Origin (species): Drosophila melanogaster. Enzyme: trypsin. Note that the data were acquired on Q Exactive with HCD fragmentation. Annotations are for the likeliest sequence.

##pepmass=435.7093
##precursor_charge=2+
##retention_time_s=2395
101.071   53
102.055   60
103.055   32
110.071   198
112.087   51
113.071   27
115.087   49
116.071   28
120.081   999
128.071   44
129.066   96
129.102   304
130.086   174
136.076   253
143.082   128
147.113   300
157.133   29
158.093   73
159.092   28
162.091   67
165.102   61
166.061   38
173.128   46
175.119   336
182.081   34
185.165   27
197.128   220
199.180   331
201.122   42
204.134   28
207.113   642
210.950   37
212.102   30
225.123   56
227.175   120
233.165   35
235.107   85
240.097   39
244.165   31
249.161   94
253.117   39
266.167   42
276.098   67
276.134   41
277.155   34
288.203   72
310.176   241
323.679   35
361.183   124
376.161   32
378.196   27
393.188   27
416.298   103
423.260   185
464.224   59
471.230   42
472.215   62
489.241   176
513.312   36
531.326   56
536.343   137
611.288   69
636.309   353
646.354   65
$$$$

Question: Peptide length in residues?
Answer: The peptide is 7 residues long.

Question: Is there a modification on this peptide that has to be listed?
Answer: No.

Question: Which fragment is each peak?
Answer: 175.119 is y1 +R, 361.183 is y3 +AD, 489.241 is y4 +Q, 636.309 is y5 +F, 235.107 is b2 +SF, 158.093 is y1-17, 471.230 is y4-18, 472.215 is y4-17, 207.113 is a2, 101.071 is Imm-Q, 112.087 is Imm-R-17, 120.081 is Imm-F

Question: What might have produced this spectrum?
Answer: SFFQADR [0.90]

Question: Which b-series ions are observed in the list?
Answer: b2.

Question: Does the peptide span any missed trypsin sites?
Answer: No missed sites.

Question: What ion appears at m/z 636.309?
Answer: m/z 636.309 is labelled y5, which refers to the last 5 residues (FQADR), charge 1+.

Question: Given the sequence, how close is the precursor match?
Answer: +1.0 ppm, based on a calculated m/z of 435.7089.